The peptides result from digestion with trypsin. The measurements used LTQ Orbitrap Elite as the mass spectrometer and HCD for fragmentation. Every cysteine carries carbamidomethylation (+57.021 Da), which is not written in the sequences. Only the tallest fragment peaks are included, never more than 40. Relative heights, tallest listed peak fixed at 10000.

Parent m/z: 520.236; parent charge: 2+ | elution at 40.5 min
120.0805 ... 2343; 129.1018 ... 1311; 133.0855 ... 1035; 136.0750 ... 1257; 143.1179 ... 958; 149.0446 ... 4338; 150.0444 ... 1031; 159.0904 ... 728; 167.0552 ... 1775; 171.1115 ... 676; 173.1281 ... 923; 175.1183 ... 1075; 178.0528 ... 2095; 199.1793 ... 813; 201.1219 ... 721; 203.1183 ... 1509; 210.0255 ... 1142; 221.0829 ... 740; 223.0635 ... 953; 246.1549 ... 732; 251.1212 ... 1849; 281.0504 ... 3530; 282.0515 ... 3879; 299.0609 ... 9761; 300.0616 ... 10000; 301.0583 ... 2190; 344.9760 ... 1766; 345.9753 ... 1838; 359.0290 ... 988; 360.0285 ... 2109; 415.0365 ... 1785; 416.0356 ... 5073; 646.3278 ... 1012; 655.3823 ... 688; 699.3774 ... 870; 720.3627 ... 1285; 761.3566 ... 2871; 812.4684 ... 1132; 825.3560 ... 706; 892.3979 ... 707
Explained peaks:
175.12 → y1
246.15 → y2
646.33 → y5
761.36 → y6
892.40 → y7
251.12 → a2
120.08 → imm(F)
159.09 → imm(W)
Leading candidate: FMDWVDAR
Probability: 90%
Lower-ranked matches: n/a
Mods: none | Elemental formula: C47H66N12O13S | Theoretical neutral mass: 1038.4593 Da | Explained intensity: 14% | Backbone bonds with an ion: 5 of 7 | Precursor neutral mass: 1038.457 Da